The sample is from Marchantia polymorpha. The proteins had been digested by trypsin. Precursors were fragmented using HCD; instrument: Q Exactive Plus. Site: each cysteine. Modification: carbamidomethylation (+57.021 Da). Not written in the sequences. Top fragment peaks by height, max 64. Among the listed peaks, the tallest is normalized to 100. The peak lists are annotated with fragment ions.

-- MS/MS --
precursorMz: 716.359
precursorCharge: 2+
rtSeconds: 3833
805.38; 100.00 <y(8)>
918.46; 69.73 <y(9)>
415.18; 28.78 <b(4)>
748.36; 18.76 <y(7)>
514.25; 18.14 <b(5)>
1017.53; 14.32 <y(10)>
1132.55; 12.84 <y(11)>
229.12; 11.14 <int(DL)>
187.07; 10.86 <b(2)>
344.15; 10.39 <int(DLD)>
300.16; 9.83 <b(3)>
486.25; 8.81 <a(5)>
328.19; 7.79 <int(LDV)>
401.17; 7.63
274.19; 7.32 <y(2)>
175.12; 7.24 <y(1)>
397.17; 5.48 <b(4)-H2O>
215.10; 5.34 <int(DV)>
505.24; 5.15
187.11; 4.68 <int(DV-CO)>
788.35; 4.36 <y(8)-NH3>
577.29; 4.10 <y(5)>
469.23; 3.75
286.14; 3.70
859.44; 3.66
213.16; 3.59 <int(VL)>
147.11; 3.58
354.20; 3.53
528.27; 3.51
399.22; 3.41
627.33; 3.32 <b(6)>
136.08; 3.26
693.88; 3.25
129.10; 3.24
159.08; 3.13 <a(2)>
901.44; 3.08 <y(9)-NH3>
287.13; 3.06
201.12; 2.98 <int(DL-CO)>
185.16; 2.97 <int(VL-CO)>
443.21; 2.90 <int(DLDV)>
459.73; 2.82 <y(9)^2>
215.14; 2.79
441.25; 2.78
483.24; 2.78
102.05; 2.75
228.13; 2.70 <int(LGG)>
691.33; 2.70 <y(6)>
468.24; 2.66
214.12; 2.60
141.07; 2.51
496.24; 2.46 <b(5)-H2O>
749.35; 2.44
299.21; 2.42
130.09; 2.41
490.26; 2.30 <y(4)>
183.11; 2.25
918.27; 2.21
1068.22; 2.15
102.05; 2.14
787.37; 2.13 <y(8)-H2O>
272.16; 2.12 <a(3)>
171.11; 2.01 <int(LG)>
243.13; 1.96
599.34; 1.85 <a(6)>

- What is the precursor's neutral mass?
  1430.703 Da, i.e. (m/z − 1.00728) × 2.

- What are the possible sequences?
  ADLDVLGGNSSEVR
ID confidence: confident, 99%

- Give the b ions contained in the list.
  b2, b3, b4, b5 and b6.

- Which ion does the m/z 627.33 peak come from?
  m/z 627.33, ion b(6), the first 6 residues (ADLDVL), charge 1+.